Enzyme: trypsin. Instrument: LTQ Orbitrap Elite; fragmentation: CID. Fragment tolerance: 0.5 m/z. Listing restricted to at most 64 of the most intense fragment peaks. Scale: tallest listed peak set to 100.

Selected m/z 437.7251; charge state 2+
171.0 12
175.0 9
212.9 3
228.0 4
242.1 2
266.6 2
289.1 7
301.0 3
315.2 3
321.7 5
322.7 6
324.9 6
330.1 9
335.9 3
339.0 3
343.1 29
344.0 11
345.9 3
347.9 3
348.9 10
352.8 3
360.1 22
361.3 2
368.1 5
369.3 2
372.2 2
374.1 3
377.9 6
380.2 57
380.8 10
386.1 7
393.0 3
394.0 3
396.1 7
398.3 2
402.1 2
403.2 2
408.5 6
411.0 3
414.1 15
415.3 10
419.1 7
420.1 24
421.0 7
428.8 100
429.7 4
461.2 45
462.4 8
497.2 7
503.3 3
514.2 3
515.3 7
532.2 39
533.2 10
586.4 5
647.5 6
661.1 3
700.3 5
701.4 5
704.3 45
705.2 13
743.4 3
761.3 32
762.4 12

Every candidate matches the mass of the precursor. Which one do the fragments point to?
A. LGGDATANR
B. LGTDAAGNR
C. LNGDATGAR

Selected: A, LGGDATANR.

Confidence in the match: 0.99
Labelled peaks: 171.0 b2 | 175.0 y1 | 228.0 b3 | 289.1 y2 | 343.1 b4 | 360.1 y3 | 361.3 y3+i | 386.1 a5 | 396.1 b5-18 | 414.1 b5 | 428.8 prec-18^2 | 461.2 y4 | 462.4 y4+i | 497.2 b6-18 | 514.2 y5-18 | 532.2 y5 | 533.2 y5+i | 586.4 b7 | 700.3 b8 | 704.3 y7 | 705.2 y7+i | 761.3 y8 | 762.4 y8+i